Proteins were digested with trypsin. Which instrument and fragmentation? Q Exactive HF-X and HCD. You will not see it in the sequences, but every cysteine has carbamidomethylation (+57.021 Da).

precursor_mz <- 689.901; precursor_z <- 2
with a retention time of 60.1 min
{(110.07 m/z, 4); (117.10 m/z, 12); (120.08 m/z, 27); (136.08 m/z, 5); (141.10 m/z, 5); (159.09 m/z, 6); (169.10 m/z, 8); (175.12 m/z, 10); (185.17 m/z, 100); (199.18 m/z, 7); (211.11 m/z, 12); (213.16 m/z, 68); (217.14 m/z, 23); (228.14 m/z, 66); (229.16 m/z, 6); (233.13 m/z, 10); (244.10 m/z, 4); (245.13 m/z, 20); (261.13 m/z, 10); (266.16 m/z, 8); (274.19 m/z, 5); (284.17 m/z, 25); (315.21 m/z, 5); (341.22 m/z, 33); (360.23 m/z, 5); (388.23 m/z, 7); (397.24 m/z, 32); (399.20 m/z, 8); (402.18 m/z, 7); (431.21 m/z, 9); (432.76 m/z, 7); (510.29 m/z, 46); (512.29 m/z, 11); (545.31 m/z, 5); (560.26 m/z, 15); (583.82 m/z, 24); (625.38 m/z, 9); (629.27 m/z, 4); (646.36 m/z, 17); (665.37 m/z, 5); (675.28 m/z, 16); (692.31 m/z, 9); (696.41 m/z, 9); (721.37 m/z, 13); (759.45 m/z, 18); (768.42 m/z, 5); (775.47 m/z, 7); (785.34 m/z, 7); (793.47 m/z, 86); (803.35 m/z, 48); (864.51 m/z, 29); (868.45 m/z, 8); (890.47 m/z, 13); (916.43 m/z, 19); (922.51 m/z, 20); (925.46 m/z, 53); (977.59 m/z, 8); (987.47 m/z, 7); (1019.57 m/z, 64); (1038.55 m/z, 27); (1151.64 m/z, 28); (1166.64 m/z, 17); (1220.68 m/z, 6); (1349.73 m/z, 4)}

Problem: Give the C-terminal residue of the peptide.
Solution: R = arginine.

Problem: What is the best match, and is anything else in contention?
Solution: LVFPYLTQLER
Est. probability: 99%

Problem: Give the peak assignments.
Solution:
ion	m/z
y1	175.12
y4	545.31
y5	646.36
y6	759.45
y7	922.51
y8	1019.57
y8^2	510.29
y9	1166.64
y9^2	583.82
b2	213.16
b3	360.23
a2	185.17
Imm-F	120.08
Imm-Y	136.08
Likely also present: VQLIGFGNFEVR/2 at m/z 689.89, with b2 228.14, y2 274.19, b3 341.22, y6 721.37, y7 868.45, y8 925.46, y9 1038.55, y10 1151.64